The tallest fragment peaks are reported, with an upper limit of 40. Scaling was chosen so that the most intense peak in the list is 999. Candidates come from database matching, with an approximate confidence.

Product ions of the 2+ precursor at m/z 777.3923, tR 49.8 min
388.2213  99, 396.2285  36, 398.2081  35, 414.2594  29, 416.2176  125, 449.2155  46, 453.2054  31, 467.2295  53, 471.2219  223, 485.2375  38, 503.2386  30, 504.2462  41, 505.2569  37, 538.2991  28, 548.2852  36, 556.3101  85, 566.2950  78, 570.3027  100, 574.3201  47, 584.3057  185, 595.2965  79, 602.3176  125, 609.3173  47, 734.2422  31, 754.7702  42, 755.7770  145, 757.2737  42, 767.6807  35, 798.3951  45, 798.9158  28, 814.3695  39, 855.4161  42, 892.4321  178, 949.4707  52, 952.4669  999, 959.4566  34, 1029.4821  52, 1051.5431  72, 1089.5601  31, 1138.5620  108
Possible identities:
  STGGISVPGPMGPSGPR - 90%
Modifications: none
Formula: C65H108N20O22S
Precursor mass error: +2.1 ppm
Intensity explained: 56%
Protein match: Collagen alpha-1(I) chain (COL1A1, P02452)
Position in protein: 171-187
Species: Homo sapiens
Residues the ladder does not order: S1-I5, P10-M11, G12-P13, S14-R17
Annotated peaks: a5 at 388.2213, b5-H2O at 398.2081, b5 at 416.2176, b6-H2O at 485.2375, y6 at 570.3027, a7 at 574.3201, b7-H2O at 584.3057, b7 at 602.3176, y8 at 798.3951, y9 at 855.4161, y10 at 952.4669, y11 at 1051.5431, b13 at 1138.5620

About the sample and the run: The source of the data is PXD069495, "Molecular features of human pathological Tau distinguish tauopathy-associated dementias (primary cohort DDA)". Organism: Homo sapiens. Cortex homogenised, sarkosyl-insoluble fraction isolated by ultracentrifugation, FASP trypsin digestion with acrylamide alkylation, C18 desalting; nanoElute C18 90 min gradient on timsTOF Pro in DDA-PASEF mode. Digestion of the proteins employed trypsin. Note that the instrument was timsTOF Pro.